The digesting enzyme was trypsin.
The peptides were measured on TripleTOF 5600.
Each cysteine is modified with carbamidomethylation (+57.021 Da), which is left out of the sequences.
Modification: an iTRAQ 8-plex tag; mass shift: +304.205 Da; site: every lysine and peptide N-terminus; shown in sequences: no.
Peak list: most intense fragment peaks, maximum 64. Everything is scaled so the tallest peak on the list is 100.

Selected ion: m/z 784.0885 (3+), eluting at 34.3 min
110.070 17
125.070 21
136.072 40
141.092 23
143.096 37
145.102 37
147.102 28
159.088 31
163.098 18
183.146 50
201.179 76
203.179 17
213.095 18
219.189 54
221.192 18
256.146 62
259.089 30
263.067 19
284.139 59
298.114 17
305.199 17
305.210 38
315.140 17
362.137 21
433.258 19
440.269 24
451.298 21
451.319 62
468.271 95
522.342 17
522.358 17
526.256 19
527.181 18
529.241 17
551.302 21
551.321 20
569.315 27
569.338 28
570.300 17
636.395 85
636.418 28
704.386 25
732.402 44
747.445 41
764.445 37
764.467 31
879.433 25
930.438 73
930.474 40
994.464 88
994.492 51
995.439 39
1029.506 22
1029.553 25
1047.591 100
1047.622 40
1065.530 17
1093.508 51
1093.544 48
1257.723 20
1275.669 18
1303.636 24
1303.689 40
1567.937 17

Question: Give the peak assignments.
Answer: {"451.319": "y1 +K", "522.358": "y2 +A", "636.395": "y3 +N", "764.467": "y4 +Q", "1047.591": "y6 +PW", "1257.723": "y8 +PI", "468.271": "b1 +Y", "569.315": "b2 +T", "732.402": "b3 +Y", "879.433": "b4 +M[Oxidation]", "994.464": "b5 +D", "1093.508": "b6 +V", "1303.636": "b8 +PI", "747.445": "y4-NH3", "551.321": "b2-H2O", "704.386": "a3", "1065.530": "a6", "1275.669": "a8", "362.137": "internal-M[Oxidation]DV", "527.181": "internal-TYM[Oxidation]D", "305.210": "whole tag"}

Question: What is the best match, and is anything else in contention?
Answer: YTYM[Oxidation]DVPIPWQNAK (confidence 99%)

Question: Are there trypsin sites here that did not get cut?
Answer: There are none.

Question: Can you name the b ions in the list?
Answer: b1, b2, b3, b4, b5, b6 and b8.

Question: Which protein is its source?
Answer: Tyrosinase copper-binding domain-containing protein (Ahy_B03g063277, A0A444ZWV1), residues 409 to 422.

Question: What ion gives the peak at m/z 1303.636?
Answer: m/z 1303.636 is assigned as b8, that is, the first 8 residues (YTYMDVPI), charge 1+.